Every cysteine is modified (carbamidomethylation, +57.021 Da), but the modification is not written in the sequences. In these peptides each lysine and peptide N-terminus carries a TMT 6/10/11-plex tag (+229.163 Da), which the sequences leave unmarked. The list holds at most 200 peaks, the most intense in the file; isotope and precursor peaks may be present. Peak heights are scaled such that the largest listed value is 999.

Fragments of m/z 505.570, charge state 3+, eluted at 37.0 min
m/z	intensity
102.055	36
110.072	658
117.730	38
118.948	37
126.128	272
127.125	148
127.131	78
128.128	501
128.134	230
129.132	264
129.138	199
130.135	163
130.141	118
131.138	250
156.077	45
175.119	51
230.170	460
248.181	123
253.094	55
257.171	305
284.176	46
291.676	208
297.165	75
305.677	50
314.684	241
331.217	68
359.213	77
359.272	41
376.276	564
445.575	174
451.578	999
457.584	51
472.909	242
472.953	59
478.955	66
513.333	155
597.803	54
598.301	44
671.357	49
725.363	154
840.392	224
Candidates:
1. EVS[Phospho]M[Oxidation]DDHK: 98%
Intensity explained: 67%; Precursor neutral mass: 1513.688 Da; Residues whose order the peaks leave open: V2-D5
Ions assigned:
* 102.055 = Imm-E
* 110.072 = Imm-H
* 126.128 = reporter
* 127.125 = reporter
* 127.131 = reporter
* 128.128 = reporter
* 128.134 = reporter
* 129.132 = reporter
* 129.138 = reporter
* 130.135 = reporter
* 130.141 = reporter
* 131.138 = reporter
* 230.170 = intact tag
* 253.094 = internal DH
* 257.171 = y2 2+
* 305.677 = y3-H2O 2+
* 314.684 = y3 2+
* 331.217 = a1
* 359.213 = b1
* 376.276 = y1
* 472.909 = parent-H3PO4 3+
* 513.333 = y2

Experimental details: Sample organism: Mus musculus. Conditions of this sample: method: TMT labelled, phosphopeptide enrichment, LC-MS/MS. Peptides were produced with trypsin as the protease. MS2 fragmentation method: HCD.